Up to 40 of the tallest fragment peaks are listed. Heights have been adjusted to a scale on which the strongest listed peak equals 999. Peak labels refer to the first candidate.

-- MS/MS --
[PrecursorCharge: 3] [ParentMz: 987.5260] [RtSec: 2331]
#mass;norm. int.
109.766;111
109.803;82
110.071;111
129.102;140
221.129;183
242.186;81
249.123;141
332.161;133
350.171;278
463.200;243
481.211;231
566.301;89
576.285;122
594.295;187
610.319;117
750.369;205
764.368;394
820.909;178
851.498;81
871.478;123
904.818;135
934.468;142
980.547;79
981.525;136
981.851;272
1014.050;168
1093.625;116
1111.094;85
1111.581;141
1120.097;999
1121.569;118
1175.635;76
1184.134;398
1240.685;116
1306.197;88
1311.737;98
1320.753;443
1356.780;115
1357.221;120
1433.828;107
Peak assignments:
ion	m/z
imm H	110.071
y1-H2O	129.102
a2	221.129
internal-IK	242.186
b2	249.123
b3-H2O	332.161
b3	350.171
b4-H2O	463.200
b4	481.211
a5	566.301
b5-H2O	576.285
b5	594.295
y6	610.319
b14^2+	764.368
b15^2+	820.909
y8	851.498
y17^2+	871.478
y26^3+	904.818
b8	934.468
y9	980.547
precursor-H2O^3+	981.525
precursor-NH3^3+	981.851
y20^2+	1014.050
y10	1093.625
y22-H2O^2+	1111.094
y22-NH3^2+	1111.581
y22^2+	1120.097
y23-NH3^2+	1175.635
y23^2+	1184.134
y24^2+	1240.685
y25^2+	1306.197
y13	1320.753
y14	1433.828
Candidates:
1. TFTMIKPDGVENGHIGGILEKITSAGFK | high
Elemental formula: C133H214N34O40S
Calculated monoisotopic mass: 2959.5477 Da
Error: +2.8 ppm
Bond coverage: 13 of 27
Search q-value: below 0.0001
From protein: Nucleoside diphosphate kinase (ndk, F0RH61)
Protein positions: 6-33
Protein's organism: Cellulophaga lytica
Neutral mass: 2959.556 Da
Stretches of unproven order: T1-F2, P7-D8, G9-E11, N12-H14, G16-I18, K21-I22, T23-K28

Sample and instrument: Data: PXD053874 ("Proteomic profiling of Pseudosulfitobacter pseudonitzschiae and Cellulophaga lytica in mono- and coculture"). Organisms in this study: Cellulophaga lytica and Pseudosulfitobacter pseudonitzschiae. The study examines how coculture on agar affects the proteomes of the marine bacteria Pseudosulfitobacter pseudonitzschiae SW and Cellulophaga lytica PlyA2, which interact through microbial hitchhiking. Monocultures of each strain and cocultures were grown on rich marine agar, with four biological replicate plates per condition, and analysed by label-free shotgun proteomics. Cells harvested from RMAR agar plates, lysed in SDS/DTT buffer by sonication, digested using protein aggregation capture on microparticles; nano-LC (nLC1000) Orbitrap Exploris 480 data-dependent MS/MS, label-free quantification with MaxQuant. Experimental condition: material: cells from agar colonies; medium: RMAR agar (1.2% agar). The protease here was trypsin. Recorded with HCD fragmentation (instrument: Orbitrap Exploris 480).